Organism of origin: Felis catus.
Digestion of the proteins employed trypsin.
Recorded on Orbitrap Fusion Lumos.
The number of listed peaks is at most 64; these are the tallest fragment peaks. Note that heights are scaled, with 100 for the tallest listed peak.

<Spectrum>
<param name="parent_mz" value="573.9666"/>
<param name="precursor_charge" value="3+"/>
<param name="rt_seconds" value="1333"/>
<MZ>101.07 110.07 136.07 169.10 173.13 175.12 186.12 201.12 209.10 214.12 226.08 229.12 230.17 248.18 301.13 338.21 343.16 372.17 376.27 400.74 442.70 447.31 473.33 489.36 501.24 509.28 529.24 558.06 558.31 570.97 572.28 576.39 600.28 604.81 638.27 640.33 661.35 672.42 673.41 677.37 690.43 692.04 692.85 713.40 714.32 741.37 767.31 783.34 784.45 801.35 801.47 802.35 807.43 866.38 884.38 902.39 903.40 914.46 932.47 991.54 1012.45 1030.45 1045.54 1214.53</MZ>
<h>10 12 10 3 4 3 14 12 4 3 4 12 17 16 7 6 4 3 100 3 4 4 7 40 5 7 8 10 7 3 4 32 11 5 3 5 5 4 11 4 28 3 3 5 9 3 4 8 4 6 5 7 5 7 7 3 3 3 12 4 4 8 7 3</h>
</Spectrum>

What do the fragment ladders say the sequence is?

From precursor m/z 573.9666 and charge 3+, the neutral mass comes to 1718.878 Da.

Take water plus a proton (19.018) as the start and read the y series from the C-terminus:
y1 376.27: +357.25 = K(+229.16)
y2 489.36: +113.09 = L/I
y3 576.39: +87.03 = S
y4 690.43: +114.04 = N
From the last y ion to the whole peptide (MH+): 1029.46 = a gap (residues unknown)

b series, read from the N-terminus, beginning at a proton (1.007):
b2 229.12: +228.11 = possibly D + L/I, or E + V, or M + P
b4 529.24: +300.12 = possibly H + Y, or N + W
b5 600.28: +71.04 = A
b(n) 714.32: +114.04 = perhaps N, or G + G
b(n) 801.35: +87.03 = S
b(n) 902.39: +101.04 = T
b(n) 1030.45: +128.06 = Q

Sequence with mass gaps: <gap 228.11><gap 300.12>A<gap 114.04>STQNSLK[+229.1629]. Each L may be isoleucine.

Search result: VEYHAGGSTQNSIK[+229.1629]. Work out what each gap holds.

228.11 = VE (calculated 228.111)
300.12 = YH (calculated 300.122)
114.04 = GG (calculated 114.043)
Total: 1718.879 Da calculated, 1718.878 Da from the precursor.

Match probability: 0.99
Labelled peaks: 101.07 Imm-Q; 110.07 Imm-H; 136.07 Imm-Y; 201.12 a2; 209.10 int. HA; 229.12 b2; 230.17 cleaved tag; 301.13 int. YH; 372.17 int. YHA; 376.27 y1; 400.74 y5-H2O++; 442.70 b9-H2O++; 489.36 y2; 501.24 a4; 529.24 b4; 572.28 a5; 576.39 y3; 600.28 b5; 672.42 y4-H2O; 673.41 y4-NH3; 690.43 y4; 714.32 b7; 783.34 b8-H2O; 801.35 b8; 801.47 y5-NH3; 884.38 b9-H2O; 902.39 b9; 903.40 b9 isotope; 1012.45 b10-H2O; 1030.45 b10